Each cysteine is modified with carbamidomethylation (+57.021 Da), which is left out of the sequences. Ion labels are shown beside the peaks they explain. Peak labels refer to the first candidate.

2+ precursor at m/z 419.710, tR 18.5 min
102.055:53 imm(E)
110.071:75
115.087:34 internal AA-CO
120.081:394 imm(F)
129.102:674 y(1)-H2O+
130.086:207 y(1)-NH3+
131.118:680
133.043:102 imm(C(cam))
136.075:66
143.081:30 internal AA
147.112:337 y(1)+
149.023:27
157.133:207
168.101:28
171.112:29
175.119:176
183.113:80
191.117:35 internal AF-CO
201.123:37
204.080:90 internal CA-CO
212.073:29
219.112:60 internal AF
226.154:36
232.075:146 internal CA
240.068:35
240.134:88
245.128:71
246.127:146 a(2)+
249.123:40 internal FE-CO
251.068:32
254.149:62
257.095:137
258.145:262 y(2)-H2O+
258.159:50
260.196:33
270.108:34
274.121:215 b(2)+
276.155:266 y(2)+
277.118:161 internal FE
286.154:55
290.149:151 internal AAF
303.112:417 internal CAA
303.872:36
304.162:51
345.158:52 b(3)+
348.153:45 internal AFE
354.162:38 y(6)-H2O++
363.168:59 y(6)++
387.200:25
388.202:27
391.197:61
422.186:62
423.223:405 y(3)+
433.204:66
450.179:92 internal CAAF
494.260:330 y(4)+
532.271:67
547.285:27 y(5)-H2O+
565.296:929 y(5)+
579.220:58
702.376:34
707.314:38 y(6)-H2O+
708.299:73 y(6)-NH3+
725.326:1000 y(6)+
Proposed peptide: LCAAFEK
Probability correct: 99%
Competing matches: none in contention
PTMs: only the fixed ones
Calculated monoisotopic mass: 837.4055 Da
Bonds covered: 6 of 6
Taxon: Homo sapiens
Observed mass: 837.405 Da
Order not fixed by the main ion series: none

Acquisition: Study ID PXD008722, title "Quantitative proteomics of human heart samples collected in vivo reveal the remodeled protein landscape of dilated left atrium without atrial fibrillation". Derived from Homo sapiens. Experimental condition: material: right atrium biopsy; clinical group: mitral valve regurgitation; fraction: 4. The protein sample was treated with trypsin for digestion. The spectra come from Q Exactive, and fragmentation was by HCD.